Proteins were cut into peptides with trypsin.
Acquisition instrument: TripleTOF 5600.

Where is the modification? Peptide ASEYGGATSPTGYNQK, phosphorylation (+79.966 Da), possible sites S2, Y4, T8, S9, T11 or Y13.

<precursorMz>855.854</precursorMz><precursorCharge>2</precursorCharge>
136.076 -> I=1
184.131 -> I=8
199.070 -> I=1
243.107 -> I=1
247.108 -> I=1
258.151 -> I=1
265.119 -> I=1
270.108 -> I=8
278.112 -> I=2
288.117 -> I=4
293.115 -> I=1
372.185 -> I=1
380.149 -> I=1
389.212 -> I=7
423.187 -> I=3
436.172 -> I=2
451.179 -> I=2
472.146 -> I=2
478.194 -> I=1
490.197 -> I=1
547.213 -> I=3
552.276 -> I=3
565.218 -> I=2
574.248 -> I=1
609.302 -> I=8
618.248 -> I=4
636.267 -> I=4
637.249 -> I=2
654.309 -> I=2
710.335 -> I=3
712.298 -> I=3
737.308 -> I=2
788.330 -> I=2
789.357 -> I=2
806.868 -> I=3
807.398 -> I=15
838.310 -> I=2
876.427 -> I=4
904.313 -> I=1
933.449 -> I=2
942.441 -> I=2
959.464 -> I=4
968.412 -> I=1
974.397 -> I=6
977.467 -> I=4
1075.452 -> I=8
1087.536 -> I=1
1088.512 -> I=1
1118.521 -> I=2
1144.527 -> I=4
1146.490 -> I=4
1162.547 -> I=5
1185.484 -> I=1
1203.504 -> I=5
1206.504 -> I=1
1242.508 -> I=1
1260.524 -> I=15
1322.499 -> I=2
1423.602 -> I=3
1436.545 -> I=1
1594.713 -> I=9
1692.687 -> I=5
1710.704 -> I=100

S9 accounts for b8 at 737.308 and y8 at 974.397, which T8 cannot do. The ion evidence from y6 at 710.335, y7 at 807.398 and b9 at 904.313 matches a modified S9 and not a modification on T11. ion(s): y4 at 552.276, y5 at 609.302 and y7 at 807.398 | fits: S9 | does not fit: Y13. ASEYGGATS[Phospho]PTGYNQK, with S9 as the site.

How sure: secure
What each peak is: immonium Y (136.076) | int NQ (243.107) | int EY-CO (265.119) | b3-H2O (270.108) | int YN (278.112) | b3 (288.117) | int EY (293.115) | y3-NH3 (372.185) | y3 (389.212) | a4 (423.187) | b4 (451.179) | b5-H2O (490.197) | b6-H2O (547.213) | y4 (552.276) | b6 (565.218) | y5 (609.302) | b7-H2O (618.248) | b7 (636.267) | y6 (710.335) | y13++ (712.298) | b8 (737.308) | precursor-H3PO4++ (806.868) | y7 (807.398) | y8-H3PO4 (876.427) | b9 (904.313) | y8 (974.397) | y9-H3PO4 (977.467) | y9 (1075.452) | y10 (1146.490) | y12-H3PO4 (1162.547) | y11-H2O (1185.484) | y11 (1203.504) | y12-H2O (1242.508) | y12 (1260.524) | b13 (1322.499) | y13 (1423.602) | b14 (1436.545) | precursor (1710.704)